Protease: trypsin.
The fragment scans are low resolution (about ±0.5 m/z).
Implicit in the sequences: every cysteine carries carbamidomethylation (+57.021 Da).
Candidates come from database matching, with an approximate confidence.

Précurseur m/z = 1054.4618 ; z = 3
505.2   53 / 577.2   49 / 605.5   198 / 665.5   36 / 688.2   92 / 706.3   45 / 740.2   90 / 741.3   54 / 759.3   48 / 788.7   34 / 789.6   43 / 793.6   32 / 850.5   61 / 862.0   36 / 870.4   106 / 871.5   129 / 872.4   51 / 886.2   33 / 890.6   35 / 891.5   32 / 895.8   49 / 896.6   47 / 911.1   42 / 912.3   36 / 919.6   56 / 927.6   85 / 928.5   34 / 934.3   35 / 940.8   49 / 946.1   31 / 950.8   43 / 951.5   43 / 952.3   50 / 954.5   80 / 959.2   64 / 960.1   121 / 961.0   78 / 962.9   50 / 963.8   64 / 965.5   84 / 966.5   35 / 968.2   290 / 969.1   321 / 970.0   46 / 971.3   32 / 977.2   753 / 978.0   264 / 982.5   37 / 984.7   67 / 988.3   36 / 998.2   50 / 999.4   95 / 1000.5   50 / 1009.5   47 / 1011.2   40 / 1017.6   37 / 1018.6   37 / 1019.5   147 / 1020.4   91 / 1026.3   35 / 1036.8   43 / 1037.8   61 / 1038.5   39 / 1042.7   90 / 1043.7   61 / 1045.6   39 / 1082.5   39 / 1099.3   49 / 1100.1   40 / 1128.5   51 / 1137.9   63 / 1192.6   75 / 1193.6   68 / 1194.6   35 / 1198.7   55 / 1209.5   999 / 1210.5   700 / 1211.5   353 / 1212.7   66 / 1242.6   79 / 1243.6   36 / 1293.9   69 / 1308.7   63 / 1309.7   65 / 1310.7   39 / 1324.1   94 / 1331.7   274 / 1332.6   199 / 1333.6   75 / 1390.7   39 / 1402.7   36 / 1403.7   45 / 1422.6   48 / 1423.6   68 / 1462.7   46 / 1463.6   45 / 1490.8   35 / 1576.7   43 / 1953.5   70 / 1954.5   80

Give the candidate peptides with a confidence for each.
YSQKDDLDYNGYNYNVPLQMYDNNSK (near certain, 99%)

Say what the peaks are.
y5: 577.2
y10^2: 605.5
y6: 740.2
y6 13C: 741.3
y13^2: 793.6
b14^2: 870.4
y7: 871.5
y7 13C: 872.4
b15^2: 927.6
b8: 965.5
b8 13C: 966.5
b16-H2O^2: 968.2
b16^2: 977.2
y8-NH3: 982.5
y8: 999.4
y8 13C: 1000.5
y17^2: 1017.6
y18^2: 1099.3
b9: 1128.5
y10: 1209.5
y10 13C: 1210.5
b10: 1242.6
b10 13C: 1243.6
y11: 1308.7
y12: 1422.6
b12: 1462.7
b12 13C: 1463.6
b13: 1576.7